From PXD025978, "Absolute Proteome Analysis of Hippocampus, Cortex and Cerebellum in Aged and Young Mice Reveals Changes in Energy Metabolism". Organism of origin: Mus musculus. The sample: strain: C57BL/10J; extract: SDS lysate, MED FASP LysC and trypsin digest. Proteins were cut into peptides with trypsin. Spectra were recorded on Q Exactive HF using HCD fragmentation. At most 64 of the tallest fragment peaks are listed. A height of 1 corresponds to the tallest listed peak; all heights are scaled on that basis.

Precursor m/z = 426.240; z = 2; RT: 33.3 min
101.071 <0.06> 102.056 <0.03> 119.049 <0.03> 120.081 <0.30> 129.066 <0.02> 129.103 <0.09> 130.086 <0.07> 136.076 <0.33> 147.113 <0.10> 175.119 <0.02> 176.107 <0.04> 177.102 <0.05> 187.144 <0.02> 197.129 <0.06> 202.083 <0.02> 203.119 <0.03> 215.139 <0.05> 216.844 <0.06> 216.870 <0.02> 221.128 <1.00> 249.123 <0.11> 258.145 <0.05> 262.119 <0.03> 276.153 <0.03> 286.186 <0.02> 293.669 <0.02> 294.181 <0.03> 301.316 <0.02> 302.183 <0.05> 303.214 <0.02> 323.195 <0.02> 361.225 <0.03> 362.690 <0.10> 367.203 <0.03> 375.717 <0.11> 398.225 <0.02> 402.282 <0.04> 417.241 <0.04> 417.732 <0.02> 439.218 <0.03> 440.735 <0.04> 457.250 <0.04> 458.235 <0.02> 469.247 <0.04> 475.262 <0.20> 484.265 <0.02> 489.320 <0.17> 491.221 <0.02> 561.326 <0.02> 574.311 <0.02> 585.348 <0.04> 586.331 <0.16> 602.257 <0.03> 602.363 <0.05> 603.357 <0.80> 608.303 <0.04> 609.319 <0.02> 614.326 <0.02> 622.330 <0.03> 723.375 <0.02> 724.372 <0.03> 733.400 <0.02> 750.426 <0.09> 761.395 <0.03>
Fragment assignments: y1 +K at 147.113 | y2 +R at 303.214 | y3 +V at 402.282 | y5 +NS at 603.357 | y5++ at 302.183 | y6 +F at 750.426 | y6++ at 375.717 | b2 +TF at 249.123 | y1-H2O at 129.103 | y1-NH3 at 130.086 | y2-NH3 at 286.186 | y5-H2O at 585.348 | y5-NH3 at 586.331 | y5-NH3++ at 293.669 | y6-NH3 at 733.400 | y6-NH3++ at 367.203 | a2 at 221.128 | precursor-NH3++ at 417.732 | int(NS) at 202.083 | int(FN) at 262.119 | int(NSVR) at 457.250 | F immonium at 120.081
Likeliest peptide: TFNSVRK
How sure: near certain, 99%
Mods: none
Calculated monoisotopic mass: 850.4661 Da
Explained intensity: 61%
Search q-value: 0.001
Precursor neutral mass: 850.465 Da
Specificity: one end was not made by the enzyme